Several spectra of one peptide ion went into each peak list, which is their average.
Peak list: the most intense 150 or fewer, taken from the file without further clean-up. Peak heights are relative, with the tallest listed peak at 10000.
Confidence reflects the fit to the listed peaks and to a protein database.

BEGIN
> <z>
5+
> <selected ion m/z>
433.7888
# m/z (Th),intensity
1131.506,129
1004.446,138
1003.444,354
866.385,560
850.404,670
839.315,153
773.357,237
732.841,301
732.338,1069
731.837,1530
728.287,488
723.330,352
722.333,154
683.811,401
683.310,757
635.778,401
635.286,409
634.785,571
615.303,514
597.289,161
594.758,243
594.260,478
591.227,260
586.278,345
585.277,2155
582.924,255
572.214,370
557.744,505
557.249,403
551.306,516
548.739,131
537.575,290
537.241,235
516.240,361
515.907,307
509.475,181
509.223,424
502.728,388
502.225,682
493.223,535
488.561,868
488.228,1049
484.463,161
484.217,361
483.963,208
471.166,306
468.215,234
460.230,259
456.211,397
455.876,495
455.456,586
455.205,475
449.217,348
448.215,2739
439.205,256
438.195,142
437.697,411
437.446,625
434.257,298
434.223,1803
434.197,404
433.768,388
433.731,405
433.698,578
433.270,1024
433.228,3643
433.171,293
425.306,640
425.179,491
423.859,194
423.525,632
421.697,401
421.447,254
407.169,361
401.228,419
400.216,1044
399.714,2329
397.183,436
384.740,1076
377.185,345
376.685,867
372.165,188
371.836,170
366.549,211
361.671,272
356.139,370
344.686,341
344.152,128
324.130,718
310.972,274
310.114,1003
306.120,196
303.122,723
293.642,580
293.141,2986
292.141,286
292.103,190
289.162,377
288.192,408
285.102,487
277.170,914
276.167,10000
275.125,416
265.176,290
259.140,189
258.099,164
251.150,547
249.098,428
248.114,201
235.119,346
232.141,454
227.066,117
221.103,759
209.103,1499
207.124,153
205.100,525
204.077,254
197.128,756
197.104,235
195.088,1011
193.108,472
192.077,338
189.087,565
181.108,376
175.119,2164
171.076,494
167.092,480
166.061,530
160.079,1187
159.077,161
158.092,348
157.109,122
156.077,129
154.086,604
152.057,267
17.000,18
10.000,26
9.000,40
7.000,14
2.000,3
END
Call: M[Oxidation]TDAHMPPHQHGSHHGDTR
Estimated probability: 0.75
Lower-ranked matches: MTDAHM[Oxidation]PPHQHGSHHGDTR (confidence 0.20)
Same sequence; the site is what is uncertain.
From protein: N-methyl-L-tryptophan oxidase (solA, P40874)
Peak labels, assuming the first: y1-H2O 157.11; y1-NH3 158.09; int HG-CO 167.09; y1 175.12; int AH-CO 181.11; int HG 195.09; int PH-CO 207.12; int AH 209.10; int PH 235.12; y2-NH3 259.14; int HH 275.13; y2 276.17; y2 isotope 277.17; y5 2+ 293.14; y5 2+ isotope 293.64; int HGD 310.11; int DAH 324.13; y6 2+ 361.67; y11 3+ 423.53; y11 3+ isotope 423.86; y8-NH3 2+ 425.18; y4 448.22; y4 isotope 449.22; y12 3+ 455.88; y12 3+ isotope 456.21; int PPHQ 460.23; y13 3+ 488.23; y13 3+ isotope 488.56; y9-H2O 2+ 493.22; y9 2+ 502.23; y9 2+ isotope 502.73; y10-H2O 2+ 557.25; y10-NH3 2+ 557.74; b5 572.21; y5 585.28; y5 isotope 586.28; int PPHQH 597.29; y11 2+ 634.79; y11 2+ isotope 635.29; y11 2+ 2nd isotope 635.78; y12 2+ 683.31; y12 2+ isotope 683.81; y6 722.33; y13-NH3 2+ 723.33; y13 2+ 731.84; y13 2+ isotope 732.34; y13 2+ 2nd isotope 732.84; y8 866.39; y9 1003.44; y9 isotope 1004.45; y10 1131.51

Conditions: Source species: Escherichia coli. Fragmentation used: HCD.